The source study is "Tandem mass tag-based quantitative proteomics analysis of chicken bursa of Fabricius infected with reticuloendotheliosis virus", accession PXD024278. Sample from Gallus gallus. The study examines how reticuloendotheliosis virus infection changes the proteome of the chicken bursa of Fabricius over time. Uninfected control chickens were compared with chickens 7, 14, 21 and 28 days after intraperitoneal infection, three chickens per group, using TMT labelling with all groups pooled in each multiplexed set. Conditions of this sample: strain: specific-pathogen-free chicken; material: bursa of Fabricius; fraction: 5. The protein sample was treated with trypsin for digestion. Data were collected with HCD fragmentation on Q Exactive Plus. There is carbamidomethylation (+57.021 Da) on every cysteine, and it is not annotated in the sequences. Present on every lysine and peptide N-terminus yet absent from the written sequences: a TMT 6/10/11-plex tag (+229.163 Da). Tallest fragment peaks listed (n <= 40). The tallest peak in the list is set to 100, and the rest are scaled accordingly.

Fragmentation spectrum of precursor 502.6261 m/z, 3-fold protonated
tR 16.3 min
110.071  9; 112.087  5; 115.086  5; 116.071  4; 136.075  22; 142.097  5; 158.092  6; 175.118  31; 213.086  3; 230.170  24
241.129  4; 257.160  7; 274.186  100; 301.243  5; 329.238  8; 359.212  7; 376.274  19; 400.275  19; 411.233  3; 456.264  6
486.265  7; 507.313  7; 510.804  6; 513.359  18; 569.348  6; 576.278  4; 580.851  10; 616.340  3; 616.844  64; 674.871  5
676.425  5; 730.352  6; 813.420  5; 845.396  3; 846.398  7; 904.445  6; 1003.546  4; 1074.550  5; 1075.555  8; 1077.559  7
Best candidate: VAIYSTRPDVR
Posterior probability: 99%
Mods: only the fixed ones | Elemental formula: C64[13C]4H113N18[15N]O19 | Calculated monoisotopic mass: 1504.8565 Da | Precursor error: +0.0 ppm | Share of listed intensity explained: 70% | Backbone bonds with an ion: 7 of 10 | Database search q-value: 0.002 | Observed mass: 1504.856 Da | Termini: one end was not made by the enzyme | Order taken from the database: S5-R7, P8-D9
What each peak is: 175.12 y1 | 274.19 y2 | 486.27 y4 | 329.24 b1 | 400.28 b2 | 513.36 b3 | 676.43 b4 | 510.80 b7++ | 616.84 b9++ | 158.09 y1-NH3 | 257.16 y2-NH3 | 813.42 y7-NH3 | 301.24 a1 | 213.09 int(PD) | 112.09 immonium R-NH3 | 136.08 immonium Y | 230.17 whole tag